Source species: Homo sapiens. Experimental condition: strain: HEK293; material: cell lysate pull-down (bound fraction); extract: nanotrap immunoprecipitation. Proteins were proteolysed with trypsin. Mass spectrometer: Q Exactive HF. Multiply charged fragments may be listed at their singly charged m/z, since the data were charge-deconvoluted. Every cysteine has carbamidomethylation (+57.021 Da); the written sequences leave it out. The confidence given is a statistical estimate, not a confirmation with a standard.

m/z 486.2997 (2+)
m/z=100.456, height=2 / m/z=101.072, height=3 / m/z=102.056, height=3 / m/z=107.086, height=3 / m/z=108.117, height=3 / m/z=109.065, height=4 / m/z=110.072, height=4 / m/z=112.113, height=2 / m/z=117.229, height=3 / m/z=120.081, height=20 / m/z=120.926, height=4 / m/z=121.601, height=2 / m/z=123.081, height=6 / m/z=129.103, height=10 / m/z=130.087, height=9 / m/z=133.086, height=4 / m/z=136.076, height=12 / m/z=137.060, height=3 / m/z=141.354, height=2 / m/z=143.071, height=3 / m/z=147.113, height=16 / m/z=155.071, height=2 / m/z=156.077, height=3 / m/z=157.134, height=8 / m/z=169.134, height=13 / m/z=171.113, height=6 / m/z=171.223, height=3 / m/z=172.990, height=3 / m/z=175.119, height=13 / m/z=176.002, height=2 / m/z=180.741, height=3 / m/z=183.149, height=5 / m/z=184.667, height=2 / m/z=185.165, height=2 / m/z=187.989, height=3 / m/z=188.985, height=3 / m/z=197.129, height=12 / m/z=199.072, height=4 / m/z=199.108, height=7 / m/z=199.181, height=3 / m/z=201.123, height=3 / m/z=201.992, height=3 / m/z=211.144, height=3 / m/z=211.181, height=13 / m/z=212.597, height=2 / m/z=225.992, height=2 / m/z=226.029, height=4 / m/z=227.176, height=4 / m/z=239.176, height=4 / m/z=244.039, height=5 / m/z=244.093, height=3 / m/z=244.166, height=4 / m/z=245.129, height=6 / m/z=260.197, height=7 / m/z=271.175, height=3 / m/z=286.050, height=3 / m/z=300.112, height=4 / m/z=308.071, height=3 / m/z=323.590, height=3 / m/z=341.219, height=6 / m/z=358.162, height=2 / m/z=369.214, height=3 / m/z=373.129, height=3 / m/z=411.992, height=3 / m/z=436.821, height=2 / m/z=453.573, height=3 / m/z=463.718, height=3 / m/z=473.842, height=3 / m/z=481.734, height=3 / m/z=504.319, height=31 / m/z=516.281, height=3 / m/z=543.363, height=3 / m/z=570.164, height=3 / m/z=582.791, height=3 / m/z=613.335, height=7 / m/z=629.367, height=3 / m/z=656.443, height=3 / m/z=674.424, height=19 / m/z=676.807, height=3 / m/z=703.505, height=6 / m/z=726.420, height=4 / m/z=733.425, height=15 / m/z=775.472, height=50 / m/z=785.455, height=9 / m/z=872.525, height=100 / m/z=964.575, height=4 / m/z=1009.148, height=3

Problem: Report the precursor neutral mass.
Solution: Neutral mass: 970.585 Da; formula: (m/z − 1.00728) × 2.

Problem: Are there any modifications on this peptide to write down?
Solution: Nope.

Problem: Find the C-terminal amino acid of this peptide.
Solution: K (lysine).

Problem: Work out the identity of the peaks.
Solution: 147.113 = y1 | 260.197 = y2 | 504.319 = y4 | 674.424 = y6 | 775.472 = y7 | 872.525 = y8 | 197.129 = b2 | 129.103 = y1-H2O | 130.087 = y1-NH3 | 169.134 = a2 | 171.113 = int(GL) | 183.149 = int(LP-CO) | 199.108 = int(PT) | 211.144 = int(LP) | 245.129 = int(PF) | 369.214 = int(PTGL) | 613.335 = int(PTGLPF) | 120.081 = Imm-F

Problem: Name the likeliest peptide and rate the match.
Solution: VPTGLPFIK (very high, 99%)

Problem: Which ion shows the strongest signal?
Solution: The ion observed at m/z 872.525 is y8. It represents the last 8 residues (PTGLPFIK), charge 1+.

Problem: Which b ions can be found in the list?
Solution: b2.